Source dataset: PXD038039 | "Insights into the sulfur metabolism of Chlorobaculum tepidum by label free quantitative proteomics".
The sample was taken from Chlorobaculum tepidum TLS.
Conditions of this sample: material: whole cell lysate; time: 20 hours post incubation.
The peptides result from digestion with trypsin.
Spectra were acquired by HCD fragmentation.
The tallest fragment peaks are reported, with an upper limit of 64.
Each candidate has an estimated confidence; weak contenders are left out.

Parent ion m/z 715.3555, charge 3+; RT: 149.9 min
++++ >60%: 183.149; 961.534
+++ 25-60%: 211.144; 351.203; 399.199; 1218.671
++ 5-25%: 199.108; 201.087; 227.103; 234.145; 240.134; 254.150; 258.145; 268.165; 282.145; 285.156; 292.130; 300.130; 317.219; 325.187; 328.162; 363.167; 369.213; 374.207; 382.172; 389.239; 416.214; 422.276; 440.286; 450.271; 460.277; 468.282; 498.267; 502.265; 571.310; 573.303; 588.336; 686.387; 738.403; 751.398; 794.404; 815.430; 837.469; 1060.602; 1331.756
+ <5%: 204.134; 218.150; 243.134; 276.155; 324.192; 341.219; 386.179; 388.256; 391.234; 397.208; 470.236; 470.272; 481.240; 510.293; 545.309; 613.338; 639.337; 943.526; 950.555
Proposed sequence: EAVQEPFNEQLVVELYSK, carrying a sodium ion in place of a proton (+21.982 Da) at an undetermined site (40%)
Explained peaks: 199.108 y3^2, 201.087 b2, 234.145 y2, 282.145 b3-H2O, 397.208 y3, 510.293 y4, 639.337 y5, 738.403 y6, 794.404 y13^2, 837.469 y7, 950.555 y8, 1060.602 y9-H2O